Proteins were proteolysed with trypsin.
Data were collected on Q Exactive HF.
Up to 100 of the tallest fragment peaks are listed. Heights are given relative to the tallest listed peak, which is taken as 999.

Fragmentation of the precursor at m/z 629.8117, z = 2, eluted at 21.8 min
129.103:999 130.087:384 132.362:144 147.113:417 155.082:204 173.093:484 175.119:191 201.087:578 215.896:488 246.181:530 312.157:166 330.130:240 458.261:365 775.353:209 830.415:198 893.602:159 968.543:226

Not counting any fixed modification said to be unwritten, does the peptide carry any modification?
Negative.

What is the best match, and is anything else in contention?
#1 AEEVDKEPDVK (prob. 0.99)

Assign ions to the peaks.
y1 +K 147.113, y2 +V 246.181, y4 +PD 458.261, b2 +AE 201.087, b3 +E 330.130, y1-H2O 129.103, y1-NH3 130.087, a2 173.093, int(PDV) 312.157